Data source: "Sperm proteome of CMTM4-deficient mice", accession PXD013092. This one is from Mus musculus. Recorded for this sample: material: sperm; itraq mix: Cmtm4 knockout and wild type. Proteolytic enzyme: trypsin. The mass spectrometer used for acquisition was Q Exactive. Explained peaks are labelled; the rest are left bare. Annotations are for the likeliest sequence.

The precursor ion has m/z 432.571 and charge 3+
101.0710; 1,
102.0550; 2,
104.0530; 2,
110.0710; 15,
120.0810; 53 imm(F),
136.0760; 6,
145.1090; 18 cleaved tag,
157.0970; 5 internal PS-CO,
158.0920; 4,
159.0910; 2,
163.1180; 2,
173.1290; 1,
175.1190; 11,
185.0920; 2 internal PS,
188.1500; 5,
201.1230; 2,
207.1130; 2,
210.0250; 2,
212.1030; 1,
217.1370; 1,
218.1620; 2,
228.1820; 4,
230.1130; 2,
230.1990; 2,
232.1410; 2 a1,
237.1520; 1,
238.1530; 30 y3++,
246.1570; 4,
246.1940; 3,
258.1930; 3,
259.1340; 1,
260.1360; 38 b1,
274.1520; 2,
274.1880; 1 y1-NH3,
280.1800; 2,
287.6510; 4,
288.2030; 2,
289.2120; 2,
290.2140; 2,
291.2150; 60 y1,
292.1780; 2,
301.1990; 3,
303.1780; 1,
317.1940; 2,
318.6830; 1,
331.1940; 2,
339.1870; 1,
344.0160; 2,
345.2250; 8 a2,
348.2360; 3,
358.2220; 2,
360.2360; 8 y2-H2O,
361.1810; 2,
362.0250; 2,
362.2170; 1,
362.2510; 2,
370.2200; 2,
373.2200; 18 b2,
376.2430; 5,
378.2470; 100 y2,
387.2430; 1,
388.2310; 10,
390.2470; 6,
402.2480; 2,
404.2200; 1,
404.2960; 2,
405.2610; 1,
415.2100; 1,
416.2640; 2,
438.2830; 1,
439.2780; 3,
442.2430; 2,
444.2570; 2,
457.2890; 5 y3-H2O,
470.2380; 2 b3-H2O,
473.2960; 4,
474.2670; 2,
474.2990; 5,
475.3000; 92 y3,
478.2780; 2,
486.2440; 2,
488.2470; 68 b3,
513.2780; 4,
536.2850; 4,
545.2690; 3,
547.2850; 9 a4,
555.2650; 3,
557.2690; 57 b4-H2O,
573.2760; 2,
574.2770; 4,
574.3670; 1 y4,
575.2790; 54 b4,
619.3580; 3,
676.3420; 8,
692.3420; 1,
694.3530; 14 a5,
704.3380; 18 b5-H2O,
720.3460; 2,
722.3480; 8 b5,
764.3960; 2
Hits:
1. (+144.10)-DIDSFVPSK(+144.10)	90%
Calculated mass: 1294.7013 Da
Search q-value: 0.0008
From protein: Dihydrolipoyllysine-residue acetyltransferase component of pyruvate dehydrogenase complex, mitochondrial (Dlat, Q8BMF4)
Species: Mus musculus
Observed mass: 1294.691 Da
Order not shown by the fragments: none